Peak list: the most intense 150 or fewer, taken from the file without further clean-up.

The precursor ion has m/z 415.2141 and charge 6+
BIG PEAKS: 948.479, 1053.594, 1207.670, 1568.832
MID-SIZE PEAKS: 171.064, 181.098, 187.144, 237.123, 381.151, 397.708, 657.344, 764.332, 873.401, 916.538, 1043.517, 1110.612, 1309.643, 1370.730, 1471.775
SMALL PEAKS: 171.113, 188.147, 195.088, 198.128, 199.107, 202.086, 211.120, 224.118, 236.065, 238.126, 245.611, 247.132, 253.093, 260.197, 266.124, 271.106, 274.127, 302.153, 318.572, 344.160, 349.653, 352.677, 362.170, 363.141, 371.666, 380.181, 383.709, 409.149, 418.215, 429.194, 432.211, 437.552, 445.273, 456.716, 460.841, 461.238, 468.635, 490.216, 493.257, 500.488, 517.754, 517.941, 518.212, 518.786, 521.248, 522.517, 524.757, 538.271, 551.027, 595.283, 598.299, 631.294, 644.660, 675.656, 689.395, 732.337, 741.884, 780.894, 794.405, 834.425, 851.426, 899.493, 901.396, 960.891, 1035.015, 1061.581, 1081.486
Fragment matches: 260.197 [y2 +IK], 445.273 [y4 +AN], 689.395 [y6 +PF], 916.538 [y8 +AR], 1053.594 [y9 +H], 1110.612 [y10 +G], 1207.670 [y11 +P], 1370.730 [y12 +Y], 1471.775 [y13 +T], 1568.832 [y14 +P], 1043.517 [y18^2], 538.271 [b4], 518.786 [y9-NH3^2], 1035.015 [y18-NH3^2], 764.332 [b6-NH3], 901.396 [b7-NH3], 631.294 [b10-H2O^2], 171.113 [internal-PT-CO], 181.098 [internal-PT-H2O], 195.088 [internal-GH], 199.107 [internal-PT], 253.093 [internal-DH], 266.124 [internal-HQ], 344.160 [internal-PTY-H2O], 362.170 [internal-PTY], 381.151 [internal-HQD], 518.212 [internal-HQDH]
Ranking:
  WTIHQDHPTYPGHARPFANIK (0.99)
Formula: C115H164N34O29; Bonds covered: 12 of 20; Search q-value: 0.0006

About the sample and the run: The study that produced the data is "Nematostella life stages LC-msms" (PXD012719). Organism of origin: Nematostella vectensis. Enzyme: trypsin. Mass spectrometer: Q Exactive. Note that fragments of known charge are reported as if singly charged.